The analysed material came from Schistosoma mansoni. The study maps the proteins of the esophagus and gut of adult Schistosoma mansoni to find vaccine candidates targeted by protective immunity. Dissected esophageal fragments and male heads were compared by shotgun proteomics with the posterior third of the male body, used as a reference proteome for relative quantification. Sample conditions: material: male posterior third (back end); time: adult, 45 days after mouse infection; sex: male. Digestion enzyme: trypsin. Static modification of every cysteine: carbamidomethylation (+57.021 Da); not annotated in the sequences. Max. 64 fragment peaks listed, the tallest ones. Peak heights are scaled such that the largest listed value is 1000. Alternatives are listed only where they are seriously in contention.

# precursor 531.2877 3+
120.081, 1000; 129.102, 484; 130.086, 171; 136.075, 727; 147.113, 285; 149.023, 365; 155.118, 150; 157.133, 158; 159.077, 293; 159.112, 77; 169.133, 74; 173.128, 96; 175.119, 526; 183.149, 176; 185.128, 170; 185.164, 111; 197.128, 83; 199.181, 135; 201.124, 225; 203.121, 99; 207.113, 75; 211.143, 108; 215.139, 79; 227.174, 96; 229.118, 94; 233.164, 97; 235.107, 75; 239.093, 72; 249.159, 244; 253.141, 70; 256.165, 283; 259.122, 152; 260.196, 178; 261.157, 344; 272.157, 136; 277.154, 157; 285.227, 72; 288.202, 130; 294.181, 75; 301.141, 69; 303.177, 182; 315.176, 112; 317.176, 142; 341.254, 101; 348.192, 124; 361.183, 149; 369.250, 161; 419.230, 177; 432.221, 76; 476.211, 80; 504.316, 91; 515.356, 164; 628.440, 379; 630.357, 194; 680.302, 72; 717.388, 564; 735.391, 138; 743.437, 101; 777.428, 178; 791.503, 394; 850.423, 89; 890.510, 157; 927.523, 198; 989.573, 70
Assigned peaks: 175.119: y1, 303.177: y2, 432.221: y3, 630.357: y5, 717.388: y6, 927.523: y8, 203.121: a2, 136.075: imm Y
Rank 1: VMAYSLPISVVEQR 90%
PTMs: none
Precursor mass error: -1.7 ppm
Matched intensity: 21%